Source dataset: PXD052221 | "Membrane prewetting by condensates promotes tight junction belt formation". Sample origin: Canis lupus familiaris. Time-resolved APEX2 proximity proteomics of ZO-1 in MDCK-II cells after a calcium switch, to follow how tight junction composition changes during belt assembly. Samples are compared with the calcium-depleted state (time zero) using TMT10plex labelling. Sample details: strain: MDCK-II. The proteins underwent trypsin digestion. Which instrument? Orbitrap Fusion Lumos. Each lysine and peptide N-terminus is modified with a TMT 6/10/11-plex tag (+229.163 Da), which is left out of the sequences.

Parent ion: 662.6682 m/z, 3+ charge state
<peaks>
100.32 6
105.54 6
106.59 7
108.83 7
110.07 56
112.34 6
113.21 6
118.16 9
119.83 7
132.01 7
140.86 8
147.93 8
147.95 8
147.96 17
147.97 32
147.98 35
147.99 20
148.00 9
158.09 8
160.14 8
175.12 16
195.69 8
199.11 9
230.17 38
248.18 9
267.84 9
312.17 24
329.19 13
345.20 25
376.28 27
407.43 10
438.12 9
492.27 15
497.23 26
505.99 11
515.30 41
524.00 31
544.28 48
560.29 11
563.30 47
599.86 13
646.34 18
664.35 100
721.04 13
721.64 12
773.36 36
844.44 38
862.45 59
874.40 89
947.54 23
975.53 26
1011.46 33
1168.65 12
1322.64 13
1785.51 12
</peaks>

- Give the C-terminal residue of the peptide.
  That is arginine (R).

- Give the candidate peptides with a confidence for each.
  DFATPTLHTNDQSPGR (high, 99%)

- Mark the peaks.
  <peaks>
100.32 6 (unassigned)
105.54 6 (unassigned)
106.59 7 (unassigned)
108.83 7 (unassigned)
110.07 56 (imm. H)
112.34 6 (unassigned)
113.21 6 (unassigned)
118.16 9 (unassigned)
119.83 7 (unassigned)
132.01 7 (unassigned)
140.86 8 (unassigned)
147.93 8 (unassigned)
147.95 8 (unassigned)
147.96 17 (unassigned)
147.97 32 (unassigned)
147.98 35 (unassigned)
147.99 20 (unassigned)
148.00 9 (unassigned)
158.09 8 (y(1)-NH3)
160.14 8 (unassigned)
175.12 16 (y(1))
195.69 8 (unassigned)
199.11 9 (internal-TP)
230.17 38 (cleaved tag)
248.18 9 (unassigned)
267.84 9 (unassigned)
312.17 24 (y(3)-NH3)
329.19 13 (y(3))
345.20 25 (b(1))
376.28 27 (unassigned)
407.43 10 (unassigned)
438.12 9 (unassigned)
492.27 15 (b(2))
497.23 26 (y(9)-H2O^2)
505.99 11 (unassigned)
515.30 41 (unassigned)
524.00 31 (unassigned)
544.28 48 (y(5))
560.29 11 (unassigned)
563.30 47 (b(3))
599.86 13 (unassigned)
646.34 18 (b(4)-H2O)
664.35 100 (b(4))
721.04 13 (unassigned)
721.64 12 (unassigned)
773.36 36 (y(7))
844.44 38 (b(6)-H2O)
862.45 59 (b(6))
874.40 89 (y(8))
947.54 23 (a(7))
975.53 26 (b(7))
1011.46 33 (y(9))
1168.65 12 (unassigned)
1322.64 13 (y(12))
1785.51 12 (unassigned)
</peaks>

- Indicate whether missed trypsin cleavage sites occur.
  No missed sites.

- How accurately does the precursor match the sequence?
  The m/z calculates to 662.6675, so the error is +1.1 ppm.